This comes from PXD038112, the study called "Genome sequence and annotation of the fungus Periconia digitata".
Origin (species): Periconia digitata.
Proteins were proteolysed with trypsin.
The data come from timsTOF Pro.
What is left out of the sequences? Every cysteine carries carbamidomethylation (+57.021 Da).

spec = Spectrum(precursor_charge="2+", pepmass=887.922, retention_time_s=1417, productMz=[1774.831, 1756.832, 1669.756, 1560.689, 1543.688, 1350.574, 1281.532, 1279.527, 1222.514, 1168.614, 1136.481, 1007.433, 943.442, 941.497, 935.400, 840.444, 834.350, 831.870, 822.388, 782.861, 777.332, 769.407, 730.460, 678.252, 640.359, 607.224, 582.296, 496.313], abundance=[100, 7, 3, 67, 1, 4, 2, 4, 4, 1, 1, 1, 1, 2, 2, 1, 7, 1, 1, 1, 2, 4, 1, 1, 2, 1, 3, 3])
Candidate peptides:
#1 LTPIAGSEATGGLSDDDR [99%]
Chemical formula: C72H119N21O31
Calculated mass: 1773.8381 Da
Backbone bonds with an ion: 10 of 17
Measured neutral mass: 1773.829 Da
Order taken from the database: L1-T2, P3-I4, G12-L13, S14-R18
Peak labels: 496.313 b5+, 607.224 y5+, 640.359 b7+, 769.407 b8+, 777.332 y7+, 822.388 y17-H2O++, 834.350 y8+, 840.444 b9+, 935.400 y9+, 941.497 b10+, 1168.614 b13+, 1222.514 y12+, 1279.527 y13+, 1350.574 y14+, 1543.688 y16-NH3+, 1560.689 y16+, 1774.831 prec+